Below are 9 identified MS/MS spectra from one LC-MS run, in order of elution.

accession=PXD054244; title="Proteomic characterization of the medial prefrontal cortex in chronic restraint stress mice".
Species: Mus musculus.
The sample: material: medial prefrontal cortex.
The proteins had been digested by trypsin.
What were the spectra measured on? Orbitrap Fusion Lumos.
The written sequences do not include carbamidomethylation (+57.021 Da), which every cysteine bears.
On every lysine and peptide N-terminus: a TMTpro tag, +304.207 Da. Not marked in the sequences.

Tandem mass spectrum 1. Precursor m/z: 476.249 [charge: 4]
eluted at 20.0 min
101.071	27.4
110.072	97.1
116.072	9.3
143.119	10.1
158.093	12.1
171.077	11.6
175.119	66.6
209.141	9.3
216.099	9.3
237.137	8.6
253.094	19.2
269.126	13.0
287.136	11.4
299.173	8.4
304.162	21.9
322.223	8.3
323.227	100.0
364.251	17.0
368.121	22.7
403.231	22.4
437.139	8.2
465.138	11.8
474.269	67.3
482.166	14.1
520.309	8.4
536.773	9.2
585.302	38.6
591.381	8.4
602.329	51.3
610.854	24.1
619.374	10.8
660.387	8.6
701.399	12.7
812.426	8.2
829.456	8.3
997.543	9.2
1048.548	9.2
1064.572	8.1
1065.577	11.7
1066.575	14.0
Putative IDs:
1) TNDDHVSQVQAVER: 0.99
Ions assigned: 175.119 = y1, 304.162 = y2, 403.231 = y3, 474.269 = y4, 602.329 = y5, 701.399 = y6, 829.456 = y7, 520.309 = b2, 158.093 = y1-NH3, 287.136 = y2-NH3, 585.302 = y5-NH3, 812.426 = y7-NH3, 997.543 = y9-H2O, 209.141 = internal HV-CO, 216.099 = internal SQ, 237.137 = internal HV, 253.094 = internal DH, 299.173 = internal VQA, 368.121 = internal DDH, 482.166 = internal NDDH, 101.071 = immonium Q, 110.072 = immonium H

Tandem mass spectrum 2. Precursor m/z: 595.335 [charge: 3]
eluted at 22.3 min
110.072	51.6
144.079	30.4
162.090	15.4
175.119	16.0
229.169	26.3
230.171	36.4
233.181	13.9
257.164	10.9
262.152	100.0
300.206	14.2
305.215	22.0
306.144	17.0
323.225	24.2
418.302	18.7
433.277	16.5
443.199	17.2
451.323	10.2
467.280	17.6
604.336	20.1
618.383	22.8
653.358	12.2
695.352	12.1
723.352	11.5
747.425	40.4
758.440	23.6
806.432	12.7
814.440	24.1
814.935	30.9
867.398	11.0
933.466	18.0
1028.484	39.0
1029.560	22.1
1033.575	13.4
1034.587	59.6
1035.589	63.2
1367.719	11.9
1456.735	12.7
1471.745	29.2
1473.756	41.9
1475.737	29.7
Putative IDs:
1) LNAENEKDSR: 0.90
Ions assigned: 175.119 = y1, 262.152 = y2, 418.302 = b1, 305.215 = whole tag

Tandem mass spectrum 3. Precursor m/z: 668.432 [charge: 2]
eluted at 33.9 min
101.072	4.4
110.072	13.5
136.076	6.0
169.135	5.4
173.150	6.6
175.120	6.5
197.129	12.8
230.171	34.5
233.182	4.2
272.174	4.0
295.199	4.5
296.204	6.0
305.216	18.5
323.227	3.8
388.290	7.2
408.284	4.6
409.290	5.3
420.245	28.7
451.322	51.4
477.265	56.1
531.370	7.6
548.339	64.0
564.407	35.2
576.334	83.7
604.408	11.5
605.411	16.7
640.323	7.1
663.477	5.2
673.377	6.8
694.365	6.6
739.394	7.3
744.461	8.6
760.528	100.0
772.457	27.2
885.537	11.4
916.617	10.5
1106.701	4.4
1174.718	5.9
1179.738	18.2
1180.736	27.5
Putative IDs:
1) DGVPVIK: 0.99
Ions assigned: 451.322 = y1, 564.407 = y2, 663.477 = y3, 760.528 = y4, 916.617 = y6, 420.245 = b1, 477.265 = b2, 576.334 = b3, 772.457 = b5, 885.537 = b6, 548.339 = a3, 744.461 = a5, 169.135 = internal VP-CO, 197.129 = internal VP, 305.216 = whole tag

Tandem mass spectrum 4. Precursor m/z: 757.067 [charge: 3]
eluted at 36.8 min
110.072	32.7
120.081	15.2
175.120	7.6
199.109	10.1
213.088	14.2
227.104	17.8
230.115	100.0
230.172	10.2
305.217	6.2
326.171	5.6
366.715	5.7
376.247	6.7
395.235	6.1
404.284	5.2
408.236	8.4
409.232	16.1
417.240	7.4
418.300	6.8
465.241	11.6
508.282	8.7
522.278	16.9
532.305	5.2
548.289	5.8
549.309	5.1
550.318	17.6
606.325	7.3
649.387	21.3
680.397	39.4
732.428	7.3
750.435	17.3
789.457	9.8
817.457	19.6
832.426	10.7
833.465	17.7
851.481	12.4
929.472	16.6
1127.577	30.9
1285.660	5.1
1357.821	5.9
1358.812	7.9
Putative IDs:
1) LFDHPEVPTPPESASVSR: 0.99
Ions assigned: 175.120 = y1, 606.325 = y6, 832.426 = y8, 929.472 = y9, 465.241 = y9(2+), 1127.577 = y11, 418.300 = b1, 680.397 = b3, 817.457 = b4, 409.232 = b4(2+), 522.278 = b6(2+), 789.457 = a4, 326.171 = internal PEV, 110.072 = immonium H, 120.081 = immonium F, 305.217 = whole tag

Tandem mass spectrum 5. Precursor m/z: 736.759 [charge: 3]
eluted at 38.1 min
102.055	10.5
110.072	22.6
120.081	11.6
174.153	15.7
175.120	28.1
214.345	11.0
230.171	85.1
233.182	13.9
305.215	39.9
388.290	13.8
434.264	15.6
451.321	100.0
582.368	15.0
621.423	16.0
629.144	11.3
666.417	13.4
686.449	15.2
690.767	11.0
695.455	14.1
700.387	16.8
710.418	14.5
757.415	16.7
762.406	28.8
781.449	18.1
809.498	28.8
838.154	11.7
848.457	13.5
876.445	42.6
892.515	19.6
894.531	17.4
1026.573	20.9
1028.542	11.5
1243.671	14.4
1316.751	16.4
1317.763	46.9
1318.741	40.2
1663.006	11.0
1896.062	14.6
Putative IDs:
1) MKESSIDNLMK: 0.90
Ions assigned: 451.321 = y1, 582.368 = y2, 695.455 = y3, 809.498 = y4, 700.387 = b7(2+), 757.415 = b8(2+), 102.055 = immonium E, 305.215 = whole tag

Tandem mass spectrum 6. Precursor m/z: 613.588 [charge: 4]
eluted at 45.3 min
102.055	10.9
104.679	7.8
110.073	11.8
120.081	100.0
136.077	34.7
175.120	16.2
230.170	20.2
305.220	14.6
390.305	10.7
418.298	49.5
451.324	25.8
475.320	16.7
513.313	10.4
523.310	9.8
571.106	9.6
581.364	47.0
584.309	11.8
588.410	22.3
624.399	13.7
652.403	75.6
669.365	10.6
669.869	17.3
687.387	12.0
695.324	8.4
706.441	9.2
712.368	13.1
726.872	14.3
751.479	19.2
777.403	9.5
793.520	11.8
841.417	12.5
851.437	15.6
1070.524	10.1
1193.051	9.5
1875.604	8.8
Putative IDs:
1) LYAVFTDYEHDKVSR: 0.99
Ions assigned: 175.120 = y1, 793.520 = y4, 523.310 = y6(2+), 669.365 = y8(2+), 726.872 = y9(2+), 777.403 = y10(2+), 418.298 = b1, 581.364 = b2, 652.403 = b3, 751.479 = b4, 390.305 = a1, 624.399 = a3, 102.055 = immonium E, 110.073 = immonium H, 120.081 = immonium F, 136.077 = immonium Y, 669.869 = y8(2+)+i

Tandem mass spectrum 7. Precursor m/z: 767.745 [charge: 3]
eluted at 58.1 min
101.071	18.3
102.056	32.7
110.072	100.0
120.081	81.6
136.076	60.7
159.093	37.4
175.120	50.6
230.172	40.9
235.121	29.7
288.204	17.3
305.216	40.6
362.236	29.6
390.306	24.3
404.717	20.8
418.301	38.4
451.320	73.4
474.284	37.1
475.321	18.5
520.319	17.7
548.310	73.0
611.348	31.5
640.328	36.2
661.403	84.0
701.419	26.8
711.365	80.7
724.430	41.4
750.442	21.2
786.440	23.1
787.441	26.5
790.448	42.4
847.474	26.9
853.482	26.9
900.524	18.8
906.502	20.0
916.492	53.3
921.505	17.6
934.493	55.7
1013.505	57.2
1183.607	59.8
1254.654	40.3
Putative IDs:
1) GWLEGSLAGLCELHWLR: 0.99
Ions assigned: 175.120 = y1, 288.204 = y2, 474.284 = y3, 611.348 = y4, 724.430 = y5, 853.482 = y6, 1013.505 = y7, 1183.607 = y9, 1254.654 = y10, 362.236 = b1, 548.310 = b2, 661.403 = b3, 790.448 = b4, 847.474 = b5, 934.493 = b6, 916.492 = b6-H2O, 520.319 = a2, 906.502 = a6, 102.056 = immonium E, 110.072 = immonium H, 159.093 = immonium W, 305.216 = whole tag

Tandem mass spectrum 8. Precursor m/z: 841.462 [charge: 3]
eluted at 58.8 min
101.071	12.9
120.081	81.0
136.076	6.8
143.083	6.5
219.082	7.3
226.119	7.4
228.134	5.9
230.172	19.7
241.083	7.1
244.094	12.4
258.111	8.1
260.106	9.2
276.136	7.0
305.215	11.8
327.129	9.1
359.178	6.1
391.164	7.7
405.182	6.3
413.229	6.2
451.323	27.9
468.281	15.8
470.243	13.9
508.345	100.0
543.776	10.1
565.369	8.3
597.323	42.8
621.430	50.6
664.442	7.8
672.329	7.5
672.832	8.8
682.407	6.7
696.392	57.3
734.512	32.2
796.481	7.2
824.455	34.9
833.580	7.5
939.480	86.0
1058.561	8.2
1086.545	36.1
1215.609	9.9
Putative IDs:
1) YEVQDFQESMQVLLGK: 0.90
Ions assigned: 451.323 = y1, 508.345 = y2, 621.430 = y3, 734.512 = y4, 833.580 = y5, 468.281 = b1, 597.323 = b2, 696.392 = b3, 824.455 = b4, 939.480 = b5, 1086.545 = b6, 219.082 = internal SM, 228.134 = internal VQ, 244.094 = internal QD, 258.111 = internal QE, 260.106 = internal MQ, 276.136 = internal FQ, 359.178 = internal MQV, 391.164 = internal QDF, 405.182 = internal FQE, 101.071 = immonium Q, 120.081 = immonium F, 136.076 = immonium Y, 305.215 = whole tag

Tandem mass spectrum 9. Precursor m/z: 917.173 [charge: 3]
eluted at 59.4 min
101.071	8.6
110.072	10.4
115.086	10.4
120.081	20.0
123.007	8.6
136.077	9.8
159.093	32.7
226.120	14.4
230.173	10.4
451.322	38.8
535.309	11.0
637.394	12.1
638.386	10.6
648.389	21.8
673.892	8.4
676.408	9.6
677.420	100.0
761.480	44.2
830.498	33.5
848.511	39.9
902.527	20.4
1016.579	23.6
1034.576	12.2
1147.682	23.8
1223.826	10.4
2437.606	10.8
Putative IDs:
1) ETLLSWLQAQMQNPQPEK: 0.99
Ions assigned: 451.322 = y1, 677.420 = y3, 902.527 = y5, 1016.579 = y6, 535.309 = b2, 648.389 = b3, 761.480 = b4, 848.511 = b5, 1034.576 = b6, 1147.682 = b7, 830.498 = b5-H2O, 226.120 = internal PQ, 101.071 = immonium Q, 159.093 = immonium W